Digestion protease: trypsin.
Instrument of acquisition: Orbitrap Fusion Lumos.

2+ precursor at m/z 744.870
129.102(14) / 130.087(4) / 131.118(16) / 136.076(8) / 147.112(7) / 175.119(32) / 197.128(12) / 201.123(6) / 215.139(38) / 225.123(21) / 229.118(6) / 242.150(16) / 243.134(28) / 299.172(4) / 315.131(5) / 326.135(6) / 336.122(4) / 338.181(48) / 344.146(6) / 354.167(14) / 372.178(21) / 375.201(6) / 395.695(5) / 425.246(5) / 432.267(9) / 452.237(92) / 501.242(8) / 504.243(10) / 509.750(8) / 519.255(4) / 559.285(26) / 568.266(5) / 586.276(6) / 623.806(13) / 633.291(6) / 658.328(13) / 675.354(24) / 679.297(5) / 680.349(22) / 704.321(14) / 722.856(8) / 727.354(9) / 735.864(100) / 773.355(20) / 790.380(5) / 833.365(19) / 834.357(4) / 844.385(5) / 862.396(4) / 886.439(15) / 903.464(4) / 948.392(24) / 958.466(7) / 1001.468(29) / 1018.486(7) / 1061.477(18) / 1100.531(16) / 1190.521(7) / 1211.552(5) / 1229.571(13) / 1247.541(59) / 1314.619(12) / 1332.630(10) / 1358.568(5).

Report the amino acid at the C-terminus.
Arginine, written R.

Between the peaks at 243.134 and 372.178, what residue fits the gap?
Difference 129.044, in line with glutamate (E) (residue mass 129.043).

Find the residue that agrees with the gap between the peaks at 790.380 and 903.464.
gap=113.084; residue=leucine or isoleucine (L/I); residue mass=113.084

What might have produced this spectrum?
1. ELEVDLDNETRR	0.99

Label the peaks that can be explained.
735.86,prec-H2O++
452.24,y7++
215.14,a2
175.12,y1
1001.47,y8-NH3
243.13,b2
559.29,y9++
675.35,y5
680.35,y11++
372.18,b3
225.12,b2-H2O
773.36,y6-NH3
1100.53,y9-NH3
886.44,y7-NH3
354.17,b3-H2O
658.33,y5-NH3
1229.57,y10-NH3
623.81,y10++
1314.62,b11
432.27,y3
509.75,y8++
501.24,y8-NH3++
1018.49,y8
344.15,int(EVD)
326.14,int(EVD-H2O)
201.12,int(EV-CO)
229.12,int(EV)
586.28,b5
568.27,b5-H2O
790.38,y6
395.70,y6++
903.46,y7